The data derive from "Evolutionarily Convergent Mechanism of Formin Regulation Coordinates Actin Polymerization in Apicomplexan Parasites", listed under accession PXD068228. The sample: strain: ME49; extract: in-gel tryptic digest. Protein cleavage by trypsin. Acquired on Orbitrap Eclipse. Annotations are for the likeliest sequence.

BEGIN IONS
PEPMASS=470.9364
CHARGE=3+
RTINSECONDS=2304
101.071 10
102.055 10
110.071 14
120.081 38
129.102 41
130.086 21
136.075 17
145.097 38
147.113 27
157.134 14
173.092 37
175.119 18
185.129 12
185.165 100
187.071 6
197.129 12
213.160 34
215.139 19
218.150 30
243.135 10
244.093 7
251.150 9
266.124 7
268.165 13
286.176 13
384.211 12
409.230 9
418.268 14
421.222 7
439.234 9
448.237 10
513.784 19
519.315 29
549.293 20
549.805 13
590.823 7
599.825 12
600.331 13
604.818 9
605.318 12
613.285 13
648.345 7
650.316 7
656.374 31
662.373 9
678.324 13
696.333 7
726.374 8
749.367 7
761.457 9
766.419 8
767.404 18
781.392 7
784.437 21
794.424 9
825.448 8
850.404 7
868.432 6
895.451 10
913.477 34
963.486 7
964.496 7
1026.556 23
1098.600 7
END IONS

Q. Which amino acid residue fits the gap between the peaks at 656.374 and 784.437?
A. Gap 128.063: glutamine (Q), residue mass 128.059.

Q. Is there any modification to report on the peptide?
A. No.

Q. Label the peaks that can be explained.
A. y(1) 147.113, y(2) 218.150, y(4) 418.268, y(5) 519.315, y(6) 656.374, y(7) 784.437, y(8) 913.477, y(9) 1026.556, y(9)^2 513.784, y(10)^2 549.293, y(11)^2 599.825, b(2) 213.160, y(1)-H2O 129.102, y(1)-NH3 130.086, y(7)-H2O 766.419, y(7)-NH3 767.404, y(7)-NH3^2 384.211, y(8)-H2O 895.451, y(8)-H2O^2 448.237, y(11)-H2O^2 590.823, a(2) 185.165, int. TA-CO 145.097, int. AL-CO 157.134, int. TA 173.092, int. AL 185.129, int. LT-H2O 197.129, int. LT 215.139, int. LE 243.135, int. QH 266.124, int. LTA-H2O 268.165, int. LTA 286.176, int. HTSI 439.234, immonium Q 101.071, immonium E 102.055, immonium H 110.071, y(11)^2+i 600.331

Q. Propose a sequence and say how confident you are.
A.
1. VLTALEQHTSIAK	99%

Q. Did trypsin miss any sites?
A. None.

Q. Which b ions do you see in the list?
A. b2.

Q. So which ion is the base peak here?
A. m/z 185.165 is assigned as a(2), that is, the first 2 residues (VL), charge 1+, minus CO.